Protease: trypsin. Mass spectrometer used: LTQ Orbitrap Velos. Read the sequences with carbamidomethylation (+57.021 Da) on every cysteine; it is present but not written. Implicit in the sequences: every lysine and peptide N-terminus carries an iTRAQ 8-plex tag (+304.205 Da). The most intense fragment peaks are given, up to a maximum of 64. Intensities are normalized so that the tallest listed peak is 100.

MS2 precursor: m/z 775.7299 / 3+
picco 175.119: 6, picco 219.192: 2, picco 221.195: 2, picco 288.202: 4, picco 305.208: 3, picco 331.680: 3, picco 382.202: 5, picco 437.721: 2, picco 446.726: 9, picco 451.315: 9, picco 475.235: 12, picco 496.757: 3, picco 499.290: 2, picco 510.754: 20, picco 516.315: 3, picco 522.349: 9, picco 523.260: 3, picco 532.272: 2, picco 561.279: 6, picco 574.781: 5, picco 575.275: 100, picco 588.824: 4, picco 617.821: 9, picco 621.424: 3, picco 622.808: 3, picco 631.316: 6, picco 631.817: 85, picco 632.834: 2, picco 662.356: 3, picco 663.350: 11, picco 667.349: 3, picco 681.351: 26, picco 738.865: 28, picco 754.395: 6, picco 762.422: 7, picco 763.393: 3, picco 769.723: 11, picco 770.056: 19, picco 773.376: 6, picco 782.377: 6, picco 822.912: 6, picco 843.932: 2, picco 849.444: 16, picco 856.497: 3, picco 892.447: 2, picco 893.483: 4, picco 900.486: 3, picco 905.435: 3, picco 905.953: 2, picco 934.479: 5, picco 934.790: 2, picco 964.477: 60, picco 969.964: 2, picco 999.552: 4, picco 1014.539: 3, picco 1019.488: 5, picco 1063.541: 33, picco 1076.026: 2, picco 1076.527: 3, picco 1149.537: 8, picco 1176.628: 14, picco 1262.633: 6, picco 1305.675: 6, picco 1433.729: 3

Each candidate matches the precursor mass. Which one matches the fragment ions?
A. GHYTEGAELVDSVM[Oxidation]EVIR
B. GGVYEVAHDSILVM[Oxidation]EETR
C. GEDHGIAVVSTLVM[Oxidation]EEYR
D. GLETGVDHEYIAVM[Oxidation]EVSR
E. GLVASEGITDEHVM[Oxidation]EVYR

A

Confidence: confident
Fragment assignments: 175.119 is y1; 288.202 is y2; 331.680 is b3^2; 382.202 is b4^2; 437.721 is b5-H2O^2; 446.726 is b5^2; 475.235 is b6^2; 499.290 is b2; 510.754 is b7^2; 516.315 is y4; 532.272 is y9^2; 575.275 is b8^2; 588.824 is y10^2; 622.808 is b9-H2O^2; 631.817 is b9^2; 662.356 is b3; 663.350 is y5; 681.351 is b10^2; 738.865 is b11^2; 754.395 is precursor-CH4SO^3; 762.422 is y6; 763.393 is b4; 769.723 is precursor-H2O^3; 770.056 is precursor-NH3^3; 773.376 is b12-H2O^2; 782.377 is b12^2; 822.912 is b13-H2O^2; 849.444 is y7; 892.447 is b5; 905.435 is b14^2; 964.477 is y8; 969.964 is b15^2; 1019.488 is b16^2; 1063.541 is y9; 1076.026 is b17^2; 1076.527 is b17^2 isotope; 1149.537 is b8; 1176.628 is y10; 1262.633 is b9; 1305.675 is y11; 1433.729 is y13